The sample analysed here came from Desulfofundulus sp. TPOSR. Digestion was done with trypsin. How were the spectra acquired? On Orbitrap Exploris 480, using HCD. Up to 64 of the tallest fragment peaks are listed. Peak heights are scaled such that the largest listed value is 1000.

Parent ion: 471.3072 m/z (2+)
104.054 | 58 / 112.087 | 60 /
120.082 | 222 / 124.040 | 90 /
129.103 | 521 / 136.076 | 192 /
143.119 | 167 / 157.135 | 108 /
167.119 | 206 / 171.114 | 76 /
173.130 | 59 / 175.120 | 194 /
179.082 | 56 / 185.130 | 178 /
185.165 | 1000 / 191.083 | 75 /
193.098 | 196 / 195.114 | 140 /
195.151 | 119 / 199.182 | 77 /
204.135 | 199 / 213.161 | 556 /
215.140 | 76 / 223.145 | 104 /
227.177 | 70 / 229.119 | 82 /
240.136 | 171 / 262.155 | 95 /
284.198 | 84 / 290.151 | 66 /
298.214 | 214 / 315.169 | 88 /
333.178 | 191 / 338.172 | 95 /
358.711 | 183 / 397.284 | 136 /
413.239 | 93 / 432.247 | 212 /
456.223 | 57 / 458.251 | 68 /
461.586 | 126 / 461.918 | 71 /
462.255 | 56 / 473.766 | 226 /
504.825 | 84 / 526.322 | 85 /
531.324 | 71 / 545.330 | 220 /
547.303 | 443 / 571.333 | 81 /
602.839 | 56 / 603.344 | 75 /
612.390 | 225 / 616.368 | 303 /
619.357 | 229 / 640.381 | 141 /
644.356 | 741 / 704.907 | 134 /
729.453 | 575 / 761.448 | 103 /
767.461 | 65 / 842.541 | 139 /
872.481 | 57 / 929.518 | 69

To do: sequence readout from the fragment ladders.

A neutral mass of 940.600 Da follows from the precursor at m/z 471.3072 with charge 2+.

y series from the C-terminal end, starting value H2O + H+ (19.018):
y2 204.135: +185.117 = a gap that fits G + K (order open)
y3 333.178: +129.043 = E
y4 432.247: +99.069 = V
y5 545.330: +113.083 = L/I
y6 616.368: +71.038 = A
y7 729.453: +113.085 = L/I
y8 842.541: +113.088 = L/I
Delta (MH+ - last y): 99.07 = V

Reading from the N-terminal end, the b series starts at a proton (1.007):
b2 213.161: +212.154 = a gap that fits L/I + V (order open)
b4 397.284: +184.123 = a gap that fits A + L/I (order open)

So far the sequence reads VLLALVE(185.117 Da), with masses in place of the unread parts. L is written for L/I.

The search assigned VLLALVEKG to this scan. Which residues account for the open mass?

Gap 185.117 -> KG (185.116)
Peptide mass: 940.596 Da (calculated).

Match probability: 0.99
Assignments:
  204.135 y2
  333.178 y3
  432.247 y4
  545.330 y5
  616.368 y6
  729.453 y7
  842.541 y8
  213.161 b2
  397.284 b4
  315.169 y3-H2O
  195.151 b2-H2O
  185.165 a2
  284.198 internal ALV
  298.214 internal LLA
  413.239 internal ALVE